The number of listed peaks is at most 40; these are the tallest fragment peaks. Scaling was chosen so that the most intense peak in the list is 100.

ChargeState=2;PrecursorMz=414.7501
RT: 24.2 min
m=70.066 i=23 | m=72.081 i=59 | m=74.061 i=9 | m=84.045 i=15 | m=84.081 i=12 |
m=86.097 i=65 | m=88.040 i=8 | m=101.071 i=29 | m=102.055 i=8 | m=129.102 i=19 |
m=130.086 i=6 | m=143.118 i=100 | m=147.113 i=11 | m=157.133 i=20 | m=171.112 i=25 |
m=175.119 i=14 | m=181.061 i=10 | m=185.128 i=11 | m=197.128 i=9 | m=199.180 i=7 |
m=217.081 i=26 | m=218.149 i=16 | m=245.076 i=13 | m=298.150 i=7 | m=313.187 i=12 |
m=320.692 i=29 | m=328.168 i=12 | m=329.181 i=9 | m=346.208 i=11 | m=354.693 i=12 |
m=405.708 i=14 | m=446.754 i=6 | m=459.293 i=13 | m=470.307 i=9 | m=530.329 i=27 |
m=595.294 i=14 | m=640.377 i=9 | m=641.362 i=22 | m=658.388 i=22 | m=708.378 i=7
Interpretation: AVQALQAK
Estimated probability: 99%
Other contenders: none
Mods: none; Elemental formula: C36H65N11O11; Mass error: -1.0 ppm; Explained intensity: 67%; Cleavages seen: 6 of 7; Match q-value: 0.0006; Protein match: PhoH-like protein (RAM_33990, A0A9R0P2R5); Protein's organism: Amycolatopsis mediterranei; Observed mass: 827.486 Da
Marked peaks:
72.081,imm V
84.045,imm Q-NH3
84.081,imm K-NH3
86.097,imm L/I
101.071,imm Q
129.102,y1-H2O
130.086,y1-NH3
143.118,a2
147.113,y1
157.133,AL-CO internal
171.112,b2
185.128,AL internal
218.149,y2
313.187,QAL internal
329.181,y3-NH3
346.208,y3
459.293,y4
530.329,y5
641.362,y6-NH3
658.388,y6

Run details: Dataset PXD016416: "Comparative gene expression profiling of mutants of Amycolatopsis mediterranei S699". Sample source (organism): Amycolatopsis mediterranei S699. Conditions of this sample: material: cells. For digestion, trypsin was used. Acquisition instrument: Q Exactive.